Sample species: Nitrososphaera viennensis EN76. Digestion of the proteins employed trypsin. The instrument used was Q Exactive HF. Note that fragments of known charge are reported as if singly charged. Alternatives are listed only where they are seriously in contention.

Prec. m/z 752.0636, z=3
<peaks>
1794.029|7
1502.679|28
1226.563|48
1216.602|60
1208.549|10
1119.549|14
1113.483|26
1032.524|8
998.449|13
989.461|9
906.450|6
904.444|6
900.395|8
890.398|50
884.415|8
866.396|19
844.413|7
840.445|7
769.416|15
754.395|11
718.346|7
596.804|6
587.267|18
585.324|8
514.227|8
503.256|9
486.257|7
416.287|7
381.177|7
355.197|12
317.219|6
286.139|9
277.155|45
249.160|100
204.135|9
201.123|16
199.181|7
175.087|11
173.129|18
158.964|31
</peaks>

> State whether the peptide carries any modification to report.
Nope.

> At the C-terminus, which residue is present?
Lysine, i.e. K.

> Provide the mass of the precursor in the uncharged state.
Subtract 1.00728 from the m/z and multiply the result by 3: 2253.169 Da.

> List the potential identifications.
TVVADVPSAVVPSASEDDVVIGK [99%]

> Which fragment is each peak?
173.129	a2
201.123	b2
204.135	y2
286.139	int VAD
317.219	y3
355.197	int VPSA
416.287	y4
486.257	b5
585.324	b6
769.416	b8
840.445	b9
1032.524	y10
1119.549	y11
1216.602	y12

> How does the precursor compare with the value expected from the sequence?
Calculation gives m/z 752.0653, hence an error of -2.2 ppm.

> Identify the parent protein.
Uncharacterized protein (NVIE_017570, A0A060HLC3), residues 308 to 330.